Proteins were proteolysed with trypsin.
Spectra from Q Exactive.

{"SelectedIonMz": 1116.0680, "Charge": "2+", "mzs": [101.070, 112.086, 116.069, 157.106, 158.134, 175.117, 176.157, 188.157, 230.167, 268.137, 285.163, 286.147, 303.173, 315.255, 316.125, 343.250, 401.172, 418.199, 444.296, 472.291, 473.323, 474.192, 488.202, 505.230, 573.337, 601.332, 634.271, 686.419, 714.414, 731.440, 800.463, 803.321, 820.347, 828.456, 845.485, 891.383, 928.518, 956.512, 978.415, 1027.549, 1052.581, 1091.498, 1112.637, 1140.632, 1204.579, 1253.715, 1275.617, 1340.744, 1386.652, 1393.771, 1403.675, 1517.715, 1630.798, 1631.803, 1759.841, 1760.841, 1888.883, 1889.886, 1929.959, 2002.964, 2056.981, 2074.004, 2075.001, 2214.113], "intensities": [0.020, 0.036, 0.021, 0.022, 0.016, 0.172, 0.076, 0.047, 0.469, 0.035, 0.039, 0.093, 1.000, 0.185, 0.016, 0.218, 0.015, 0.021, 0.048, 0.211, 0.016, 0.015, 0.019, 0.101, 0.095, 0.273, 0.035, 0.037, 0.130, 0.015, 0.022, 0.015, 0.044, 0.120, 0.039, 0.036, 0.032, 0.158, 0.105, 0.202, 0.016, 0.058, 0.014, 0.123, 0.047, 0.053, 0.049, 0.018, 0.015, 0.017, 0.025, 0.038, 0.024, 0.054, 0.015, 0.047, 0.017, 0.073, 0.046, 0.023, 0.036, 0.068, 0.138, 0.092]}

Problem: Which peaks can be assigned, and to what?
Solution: 303.173: y2; 230.167: cleaved tag; 601.332: b3; 343.250: b1; 472.291: b2; 1027.549: b7; 315.255: a1; 175.117: y1; 956.512: b6; 714.414: b4; 1140.632: b8; 828.456: b5; 978.415: y8; 505.230: y4; 573.337: a3; 286.147: y2-NH3; 1091.498: y9; 1253.715: b9; 1275.617: y11; 444.296: a2; 1204.579: y10; 820.347: y6; 285.163: y2-H2O; 1517.715: y13; 686.419: a4; 112.086: imm R-NH3; 891.383: y7; 634.271: y5; 928.518: a6; 1403.675: y12; 1630.798: y14; 157.106: y1-H2O; 800.463: a5; 418.199: y3; 101.070: imm Q; 488.202: y4-NH3; 1340.744: b10; 1888.883: y16; 1393.771: b11-H2O; 316.125: WE internal; 1386.652: y12-NH3; 401.172: y3-NH3; 803.321: y6-NH3; 1759.841: y15; 474.192: SAWE internal; 1112.637: a8

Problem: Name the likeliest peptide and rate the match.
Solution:
* (+229.16)-IEELNQALISAWESDQR [very strong]

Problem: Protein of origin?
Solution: VPS35 endosomal protein-sorting factor-like (NEMVEDRAFT_v1g167661, A7S8D2), residues 82 to 98.

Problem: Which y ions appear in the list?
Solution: y1, y2, y3, y4, y5, y6, y7, y8, y9, y10, y11, y12, y13, y14, y15 and y16.